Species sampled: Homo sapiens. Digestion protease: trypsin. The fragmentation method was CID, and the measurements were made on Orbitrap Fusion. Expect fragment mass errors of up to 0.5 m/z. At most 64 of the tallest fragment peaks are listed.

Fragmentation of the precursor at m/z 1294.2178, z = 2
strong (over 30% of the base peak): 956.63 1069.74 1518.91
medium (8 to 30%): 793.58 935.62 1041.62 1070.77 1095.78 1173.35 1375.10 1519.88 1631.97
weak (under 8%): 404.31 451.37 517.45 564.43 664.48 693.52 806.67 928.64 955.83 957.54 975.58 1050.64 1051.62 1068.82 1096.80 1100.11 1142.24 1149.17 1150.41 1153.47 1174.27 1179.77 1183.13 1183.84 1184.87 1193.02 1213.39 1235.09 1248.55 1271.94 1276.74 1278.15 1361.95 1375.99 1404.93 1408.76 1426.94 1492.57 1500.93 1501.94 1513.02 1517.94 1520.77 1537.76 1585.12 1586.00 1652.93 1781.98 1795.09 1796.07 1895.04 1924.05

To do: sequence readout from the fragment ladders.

The precursor, m/z 1294.2178 with charge state 2+, has neutral mass 2586.421 Da.

y series (read from the C-terminus; start 19.018, water plus a proton):
y1 451.37: +432.35 = K(+304.21)
y2 564.43: +113.06 = L/I
y3 693.52: +129.09 = E
y4 806.67: +113.15 = L/I
y5 935.62: +128.95 = E
y6 1050.64: +115.02 = D
y7 1179.77: +129.13 = E
y? 1518.91: +339.14 = an open gap
y? 1631.97: +113.06 = L/I
y? 1795.09: +163.12 = Y
y? 1924.05: +128.96 = E
Between the last y ion and the whole peptide (MH+): 663.38 = an open gap

b ladder (N-terminus first), start = proton (1.007):
b1 404.31: +403.30 = V with the terminal +304.21
b2 517.45: +113.14 = L/I
b3 664.48: +147.03 = F
b4 793.58: +129.10 = E
b5 956.63: +163.05 = Y
b6 1069.74: +113.11 = L/I
b? 1408.76: +339.02 = an open gap
b? 1537.76: +129.00 = E
b? 1652.93: +115.17 = D
b? 1781.98: +129.05 = E
b? 1895.04: +113.06 = L/I
From the end of the b ladder to the whole peptide (MH+, less water): 674.38 = an open gap

Combined: [TMTpro]-VLFEYL[339.02]EDELELK[TMTpro]. These steps give only the mass of each gap. L stands for leucine or isoleucine, which have the same mass.

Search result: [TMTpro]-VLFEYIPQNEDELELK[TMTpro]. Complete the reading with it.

- PQN: calculated 339.154, observed 339.02
The whole peptide comes to 2586.408 Da, against 2586.421 measured.

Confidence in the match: 0.99
Explained peaks: [(404.31, "b1"), (451.37, "y1"), (517.45, "b2"), (564.43, "y2"), (664.48, "b3"), (693.52, "y3"), (793.58, "b4"), (806.67, "y4"), (928.64, "a5"), (935.62, "y5"), (956.63, "b5"), (957.54, "b5 isotope"), (1041.62, "a6"), (1050.64, "y6"), (1069.74, "b6"), (1070.77, "b6 isotope"), (1179.77, "y7"), (1408.76, "b9"), (1500.93, "y10-H2O"), (1518.91, "y10"), (1537.76, "b10"), (1631.97, "y11"), (1652.93, "b11"), (1781.98, "b12"), (1795.09, "y12"), (1796.07, "y12 isotope"), (1895.04, "b13"), (1924.05, "y13")]